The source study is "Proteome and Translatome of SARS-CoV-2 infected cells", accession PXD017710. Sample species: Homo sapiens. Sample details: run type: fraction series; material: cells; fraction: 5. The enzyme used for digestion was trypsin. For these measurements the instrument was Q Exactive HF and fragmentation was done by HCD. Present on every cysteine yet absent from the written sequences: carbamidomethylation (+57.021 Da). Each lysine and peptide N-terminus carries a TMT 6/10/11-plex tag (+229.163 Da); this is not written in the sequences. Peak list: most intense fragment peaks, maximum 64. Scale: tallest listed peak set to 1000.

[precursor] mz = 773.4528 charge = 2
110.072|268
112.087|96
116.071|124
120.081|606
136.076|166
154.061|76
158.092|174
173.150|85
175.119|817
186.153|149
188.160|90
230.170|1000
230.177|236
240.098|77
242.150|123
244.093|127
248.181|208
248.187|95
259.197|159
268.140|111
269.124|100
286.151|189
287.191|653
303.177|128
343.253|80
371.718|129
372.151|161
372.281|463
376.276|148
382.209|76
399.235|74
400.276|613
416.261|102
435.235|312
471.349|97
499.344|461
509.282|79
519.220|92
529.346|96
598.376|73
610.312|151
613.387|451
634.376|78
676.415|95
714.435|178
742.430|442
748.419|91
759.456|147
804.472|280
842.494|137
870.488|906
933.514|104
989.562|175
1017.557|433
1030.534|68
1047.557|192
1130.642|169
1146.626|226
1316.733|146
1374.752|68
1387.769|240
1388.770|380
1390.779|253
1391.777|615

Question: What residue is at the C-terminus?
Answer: Arginine, R.

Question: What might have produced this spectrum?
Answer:
1. GIVNEQFLLQR: 99%

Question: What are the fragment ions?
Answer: {"immonium R-NH3": 112.087, "immonium F": 120.081, "y1-NH3": 158.092, "y1": 175.119, "tag ion": 230.170, "int(LQ)": 242.150, "int(NE)": 244.093, "a1": 259.197, "y2-NH3": 286.151, "b1": 287.191, "y2": 303.177, "int(NEQ)": 372.151, "a2": 372.281, "y3-NH3": 399.235, "b2": 400.276, "y3": 416.261, "a3": 471.349, "b3": 499.344, "int(NEQF)": 519.220, "y4": 529.346, "b4": 613.387, "y5": 676.415, "a5": 714.435, "b5": 742.430, "y6": 804.472, "a6": 842.494, "b6": 870.488, "y7": 933.514, "a7": 989.562, "b7": 1017.557, "y8-NH3": 1030.534, "y8": 1047.557, "b8": 1130.642, "y9": 1146.626}

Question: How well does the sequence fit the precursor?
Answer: Error in ppm: +2.1 (calculated m/z 773.4512).